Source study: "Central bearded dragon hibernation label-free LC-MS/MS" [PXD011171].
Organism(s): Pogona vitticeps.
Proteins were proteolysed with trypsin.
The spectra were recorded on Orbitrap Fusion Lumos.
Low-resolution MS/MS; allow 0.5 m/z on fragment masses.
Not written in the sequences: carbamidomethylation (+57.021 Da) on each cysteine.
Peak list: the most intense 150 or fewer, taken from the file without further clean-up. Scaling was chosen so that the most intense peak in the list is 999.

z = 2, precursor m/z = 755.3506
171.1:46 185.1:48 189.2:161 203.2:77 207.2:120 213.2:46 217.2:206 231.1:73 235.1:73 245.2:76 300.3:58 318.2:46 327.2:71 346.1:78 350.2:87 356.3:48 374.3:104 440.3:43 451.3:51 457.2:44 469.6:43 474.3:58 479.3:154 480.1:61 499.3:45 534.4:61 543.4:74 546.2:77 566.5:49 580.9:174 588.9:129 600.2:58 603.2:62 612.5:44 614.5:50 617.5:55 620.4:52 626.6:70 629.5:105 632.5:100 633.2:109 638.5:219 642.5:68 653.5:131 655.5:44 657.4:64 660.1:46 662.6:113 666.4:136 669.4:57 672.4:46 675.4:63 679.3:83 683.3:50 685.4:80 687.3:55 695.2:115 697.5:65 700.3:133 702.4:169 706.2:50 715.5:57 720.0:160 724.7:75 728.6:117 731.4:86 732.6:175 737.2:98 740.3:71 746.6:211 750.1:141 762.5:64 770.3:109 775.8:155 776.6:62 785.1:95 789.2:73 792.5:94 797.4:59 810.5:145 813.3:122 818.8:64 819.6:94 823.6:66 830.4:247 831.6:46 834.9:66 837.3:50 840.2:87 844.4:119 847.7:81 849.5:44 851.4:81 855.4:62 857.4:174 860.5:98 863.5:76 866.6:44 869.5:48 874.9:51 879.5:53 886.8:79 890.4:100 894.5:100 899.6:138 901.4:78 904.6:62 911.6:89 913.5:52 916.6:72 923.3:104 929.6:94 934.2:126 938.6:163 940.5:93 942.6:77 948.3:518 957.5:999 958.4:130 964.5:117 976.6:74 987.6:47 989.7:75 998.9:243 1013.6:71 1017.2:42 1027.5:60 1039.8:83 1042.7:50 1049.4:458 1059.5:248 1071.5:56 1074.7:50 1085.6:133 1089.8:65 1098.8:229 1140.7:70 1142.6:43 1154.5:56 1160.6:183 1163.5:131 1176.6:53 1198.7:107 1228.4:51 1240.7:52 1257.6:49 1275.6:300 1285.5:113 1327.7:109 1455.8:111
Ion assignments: 546.2: y4, 702.4: y5 +R, 830.4: y6 +Q, 1059.5: y8 +TK, 1160.6: y9 +T, 580.9: y9 2+, 1275.6: y10 +D, 638.5: y10 2+, 720.0: y11 2+ +Y, 235.1: b2 +AY, 350.2: b3 +D, 451.3: b4 +T, 964.5: b8, 1176.6: b10 +PD, 653.5: b11 2+ +E, 940.5: y7-H2O, 1142.6: y9-H2O, 1257.6: y10-H2O, 217.2: b2-H2O, 207.2: a2, 746.6: parent-H2O 2+, 831.6: y6 13C
Peptide call: AYDTTKQRPDEW
ID confidence: high, 99%
Molecular formula: C66H96N18O23
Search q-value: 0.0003
Precursor neutral mass: 1508.687 Da